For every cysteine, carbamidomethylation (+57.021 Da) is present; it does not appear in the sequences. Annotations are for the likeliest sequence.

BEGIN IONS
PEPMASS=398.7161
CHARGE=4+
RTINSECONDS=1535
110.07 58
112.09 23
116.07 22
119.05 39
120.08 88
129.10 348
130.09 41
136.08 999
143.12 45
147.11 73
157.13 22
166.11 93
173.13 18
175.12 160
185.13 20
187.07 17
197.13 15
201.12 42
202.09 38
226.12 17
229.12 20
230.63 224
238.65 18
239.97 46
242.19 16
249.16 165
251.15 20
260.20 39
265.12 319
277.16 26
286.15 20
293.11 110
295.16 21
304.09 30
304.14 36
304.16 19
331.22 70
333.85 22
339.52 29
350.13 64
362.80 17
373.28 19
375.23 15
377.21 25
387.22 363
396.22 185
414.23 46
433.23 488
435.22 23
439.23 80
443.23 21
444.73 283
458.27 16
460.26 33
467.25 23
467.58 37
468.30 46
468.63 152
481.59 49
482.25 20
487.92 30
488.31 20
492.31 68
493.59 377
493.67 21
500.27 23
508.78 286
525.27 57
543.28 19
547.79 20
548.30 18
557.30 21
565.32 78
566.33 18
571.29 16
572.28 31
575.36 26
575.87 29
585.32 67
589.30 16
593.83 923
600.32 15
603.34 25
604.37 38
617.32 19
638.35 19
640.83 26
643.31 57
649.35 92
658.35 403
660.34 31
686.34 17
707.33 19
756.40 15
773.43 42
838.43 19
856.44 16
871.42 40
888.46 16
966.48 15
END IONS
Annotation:
175.12	y1+ +R
331.22	y2+ +R
166.11	y2++
460.26	y3+ +E
230.63	y3++
589.30	y4+ +E
295.16	y4++
660.34	y5+ +A
773.43	y6+ +L
387.22	y6++
888.46	y7+ +D
444.73	y7++
508.78	y8++ +K
339.52	y8+++
565.32	y9++ +L
377.21	y9+++
593.83	y10++ +G
396.22	y10+++
658.35	y11++ +E
439.23	y11+++
493.59	y12+++ +Y
277.16	b2+ +LY
443.23	y3-NH3+
571.29	y4-H2O+
572.28	y4-NH3+
286.15	y4-H2O++
643.31	y5-NH3+
756.40	y6-NH3+
871.42	y7-NH3+
500.27	y8-NH3++
585.32	y10-NH3++
649.35	y11-H2O++
249.16	a2+
157.13	int. LA-CO
185.13	int. LA
187.07	int. EG
201.12	int. DL-CO
229.12	int. DL
242.19	int. LK
265.12	int. YE-CO
293.11	int. YE
350.13	int. YEG
414.23	int. GLKD
112.09	imm(R-NH3)
136.08	imm(Y)
Potential peptides:
1. LYEGLKDLAEERR, probability 99%
Formula: C69H114N20O23
Calculated mass: 1590.8366 Da
Bonds covered: 12 of 12
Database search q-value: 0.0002
Measured neutral mass: 1590.835 Da

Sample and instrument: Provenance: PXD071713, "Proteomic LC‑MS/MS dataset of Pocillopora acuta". Species of origin: Pocillopora acuta. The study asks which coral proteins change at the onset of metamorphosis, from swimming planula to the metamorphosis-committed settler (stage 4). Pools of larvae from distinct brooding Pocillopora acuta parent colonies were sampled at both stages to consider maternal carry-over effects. Sample conditions: material: whole larvae (pool of 10); time: planula larva. Digestion: trypsin. Tandem mass spectra were obtained on Q Exactive HF by means of HCD fragmentation.